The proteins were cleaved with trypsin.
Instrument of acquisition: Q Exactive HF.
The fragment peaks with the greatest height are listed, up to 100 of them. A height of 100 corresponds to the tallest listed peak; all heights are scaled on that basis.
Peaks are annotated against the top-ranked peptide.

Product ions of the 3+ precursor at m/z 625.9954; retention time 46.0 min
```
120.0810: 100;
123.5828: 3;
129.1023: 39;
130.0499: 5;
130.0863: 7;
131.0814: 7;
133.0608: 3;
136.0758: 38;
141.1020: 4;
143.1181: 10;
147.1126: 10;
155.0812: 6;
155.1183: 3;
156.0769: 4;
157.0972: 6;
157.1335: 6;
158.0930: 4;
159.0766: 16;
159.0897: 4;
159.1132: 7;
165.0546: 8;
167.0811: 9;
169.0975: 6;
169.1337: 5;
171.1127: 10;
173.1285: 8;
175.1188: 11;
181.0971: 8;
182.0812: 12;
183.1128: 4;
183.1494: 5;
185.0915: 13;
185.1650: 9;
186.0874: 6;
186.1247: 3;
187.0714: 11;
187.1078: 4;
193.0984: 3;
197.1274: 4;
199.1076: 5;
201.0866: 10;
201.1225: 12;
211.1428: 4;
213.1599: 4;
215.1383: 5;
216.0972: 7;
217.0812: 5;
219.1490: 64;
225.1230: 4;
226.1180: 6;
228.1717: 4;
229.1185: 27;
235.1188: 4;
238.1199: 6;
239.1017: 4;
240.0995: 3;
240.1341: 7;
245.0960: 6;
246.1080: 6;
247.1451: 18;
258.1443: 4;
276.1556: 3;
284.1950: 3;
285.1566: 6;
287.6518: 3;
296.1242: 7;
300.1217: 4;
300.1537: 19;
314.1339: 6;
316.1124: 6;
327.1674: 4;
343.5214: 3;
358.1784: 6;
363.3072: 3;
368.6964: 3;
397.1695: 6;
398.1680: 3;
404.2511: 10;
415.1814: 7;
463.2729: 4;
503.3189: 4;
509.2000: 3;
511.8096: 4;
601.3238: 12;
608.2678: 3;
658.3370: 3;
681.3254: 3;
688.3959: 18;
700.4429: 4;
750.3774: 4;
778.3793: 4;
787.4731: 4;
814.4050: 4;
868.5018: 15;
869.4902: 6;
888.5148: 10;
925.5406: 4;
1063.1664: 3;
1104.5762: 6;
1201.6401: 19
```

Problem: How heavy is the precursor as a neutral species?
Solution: Mass (neutral) 1874.964 Da, computed as (m/z − 1.00728) × 3.

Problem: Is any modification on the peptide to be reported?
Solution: No reportable modification.

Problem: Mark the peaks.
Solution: [(147.1126, "y1 +K"), (276.1556, "y2 +E"), (404.2511, "y3 +K"), (503.3189, "y4 +V"), (688.3959, "y6 +GQ"), (787.4731, "y7 +V"), (888.5148, "y8 +T"), (1201.6401, "y11 +PSE"), (601.3238, "y11(2+)"), (247.1451, "b2 +FV"), (129.1023, "y1-H2O"), (130.0863, "y1-NH3"), (258.1443, "y2-H2O"), (219.1490, "a2"), (285.1566, "int VGQ"), (296.1242, "int EPS-H2O"), (300.1537, "int IDA"), (314.1339, "int EPS"), (316.1124, "int DAE"), (415.1814, "int PSET"), (120.0810, "imm(F)")]

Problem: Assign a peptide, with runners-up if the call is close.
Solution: FVIDAEPSETVGQVKEK
Confidence: confident, 99%

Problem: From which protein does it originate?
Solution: UV excision repair protein RAD23 (AnigIFM63604_008619, A0A254U7U1, Aspergillus niger), residues 13 to 29 (not unique: other genes encoding it, 6).

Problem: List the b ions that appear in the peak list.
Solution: b2.